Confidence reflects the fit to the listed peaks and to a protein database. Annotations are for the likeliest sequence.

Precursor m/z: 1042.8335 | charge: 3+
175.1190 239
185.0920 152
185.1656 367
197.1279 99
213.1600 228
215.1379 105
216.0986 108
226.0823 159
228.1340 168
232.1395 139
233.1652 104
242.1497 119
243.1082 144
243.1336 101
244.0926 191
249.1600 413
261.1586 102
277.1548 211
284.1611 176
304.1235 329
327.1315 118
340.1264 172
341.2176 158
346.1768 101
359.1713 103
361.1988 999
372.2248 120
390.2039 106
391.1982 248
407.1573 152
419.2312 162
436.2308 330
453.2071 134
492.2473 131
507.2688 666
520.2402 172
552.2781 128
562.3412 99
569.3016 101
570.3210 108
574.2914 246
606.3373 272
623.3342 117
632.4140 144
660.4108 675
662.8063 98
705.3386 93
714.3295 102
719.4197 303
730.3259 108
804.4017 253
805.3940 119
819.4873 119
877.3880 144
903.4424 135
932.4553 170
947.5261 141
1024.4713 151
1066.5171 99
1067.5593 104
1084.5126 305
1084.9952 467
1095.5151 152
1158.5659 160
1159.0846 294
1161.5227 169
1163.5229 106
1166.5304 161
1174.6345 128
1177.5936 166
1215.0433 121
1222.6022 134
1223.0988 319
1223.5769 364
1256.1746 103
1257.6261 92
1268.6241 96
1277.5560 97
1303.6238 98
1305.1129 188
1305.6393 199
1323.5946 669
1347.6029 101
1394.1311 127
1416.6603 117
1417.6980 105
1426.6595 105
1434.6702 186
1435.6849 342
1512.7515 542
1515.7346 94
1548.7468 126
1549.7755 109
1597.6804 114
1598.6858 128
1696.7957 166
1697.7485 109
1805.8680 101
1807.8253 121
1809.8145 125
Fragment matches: 175.12 -> y1 | 185.17 -> a2 | 213.16 -> b2 | 341.22 -> b3 | 361.20 -> y2 | 552.28 -> b5-NH3 | 569.30 -> b5 | 714.33 -> y5 | 877.39 -> y6 | 1024.47 -> y7 | 1084.51 -> y17(2+) | 1161.52 -> y8 | 1347.60 -> y10 | 1597.68 -> y12 | 1598.69 -> y12 isotope | 1809.81 -> y14
Suggested sequence: VIQNNLNYPFNIVSYADHFYHTDWR
Chance of being right: 0.99
Monoisotopic mass: 3125.4784 Da; Error: +0.1 ppm; Backbone bonds with an ion: 13 of 24; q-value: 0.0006; Protein match: Nidogen-2 (NID2, A7E306)

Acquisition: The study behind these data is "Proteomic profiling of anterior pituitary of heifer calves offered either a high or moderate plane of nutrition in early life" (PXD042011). The sample was prepared from Bos taurus. The sample: material: anterior pituitary; time: 21 weeks of age. The digestion used trypsin. Spectra were acquired by HCD fragmentation; the instrument was Q Exactive HF.